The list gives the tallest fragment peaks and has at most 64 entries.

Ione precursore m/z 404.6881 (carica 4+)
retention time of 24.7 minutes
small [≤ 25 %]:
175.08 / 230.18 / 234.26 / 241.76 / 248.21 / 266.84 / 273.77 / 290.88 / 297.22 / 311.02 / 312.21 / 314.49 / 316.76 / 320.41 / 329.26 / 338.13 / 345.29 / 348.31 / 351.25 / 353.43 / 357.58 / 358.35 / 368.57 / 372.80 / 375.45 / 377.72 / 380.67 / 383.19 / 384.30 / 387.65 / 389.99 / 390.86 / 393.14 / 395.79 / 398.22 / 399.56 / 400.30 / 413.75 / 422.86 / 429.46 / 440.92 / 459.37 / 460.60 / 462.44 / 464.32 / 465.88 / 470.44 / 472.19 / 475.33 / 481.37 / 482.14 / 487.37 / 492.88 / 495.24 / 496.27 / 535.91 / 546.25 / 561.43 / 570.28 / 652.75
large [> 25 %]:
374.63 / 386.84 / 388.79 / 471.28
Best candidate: (tmt)-QHHGHDESM(ox)HR
Reliability: 99%
Calculated monoisotopic mass: 1614.7273 Da | Bond coverage: 7 of 10 | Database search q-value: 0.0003 | Protein's organism: Rattus norvegicus | Order not shown by the fragments: Q1-H2, G4-H5, S8-M9
Matched peaks: 386.84 b8^3 or y6-H2O^2 | 471.28 b6^2 | 374.63 y9^3 | 495.24 b2 | 395.79 y6^2 | 357.58 b7^3 | 329.26 y5-H2O^2 or y8^3 | 492.88 y8^2 | 314.49 b6^3 | 535.91 b7^2 | 546.25 y4 | 312.21 y2 | 496.27 b2 M+1 | 175.08 y1

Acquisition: Biological source: Rattus norvegicus. Sample conditions: strain: Han Wistar (RjHan:WI); time: 12 weeks on diet; diet: CDAA and CSAA animals mixed in one TMT plex. The digestion used trypsin. Acquisition: CID on Orbitrap Fusion Lumos. Fragment tolerance: 0.5 m/z.